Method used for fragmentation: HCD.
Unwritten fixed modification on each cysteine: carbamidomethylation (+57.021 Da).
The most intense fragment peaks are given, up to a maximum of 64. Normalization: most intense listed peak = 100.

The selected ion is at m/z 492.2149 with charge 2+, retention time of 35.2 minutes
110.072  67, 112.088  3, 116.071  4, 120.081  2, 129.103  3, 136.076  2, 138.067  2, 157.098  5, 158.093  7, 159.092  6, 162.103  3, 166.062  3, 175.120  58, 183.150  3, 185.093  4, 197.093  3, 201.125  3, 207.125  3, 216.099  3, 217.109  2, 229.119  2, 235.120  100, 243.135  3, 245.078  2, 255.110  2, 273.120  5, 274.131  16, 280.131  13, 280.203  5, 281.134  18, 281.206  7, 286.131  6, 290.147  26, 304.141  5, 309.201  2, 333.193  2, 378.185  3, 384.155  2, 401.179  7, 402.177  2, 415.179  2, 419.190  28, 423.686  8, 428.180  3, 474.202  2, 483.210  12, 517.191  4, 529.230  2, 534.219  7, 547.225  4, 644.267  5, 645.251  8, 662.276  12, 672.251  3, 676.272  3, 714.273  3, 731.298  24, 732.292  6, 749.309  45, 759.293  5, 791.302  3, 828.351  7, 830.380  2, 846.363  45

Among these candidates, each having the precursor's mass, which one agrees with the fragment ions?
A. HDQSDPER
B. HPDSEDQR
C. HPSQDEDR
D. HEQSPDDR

Final answer: C, HPSQDEDR.

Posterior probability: 99%
Assigned peaks: y1 175.12; y2 290.15; y3 419.19; y4 534.22; y5 662.28; y6 749.31; y7 846.36; y7(2+) 423.69; b2 235.12; y1-NH3 158.09; y2-NH3 273.12; y3-H2O 401.18; y4-NH3 517.19; y5-H2O 644.27; y5-NH3 645.25; y6-H2O 731.30; y7-H2O 828.35; b2-H2O 217.11; b3-H2O 304.14; b5-H2O 547.23; b6-H2O 676.27; b7-H2O 791.30; a2 207.13; parent-H2O(2+) 483.21; int(PS-CO) 157.10; int(PS) 185.09; int(SQ) 216.10; int(DE) 245.08; int(PSQD) 428.18; int(PSQDED) 672.25; immonium H 110.07; immonium R-NH3 112.09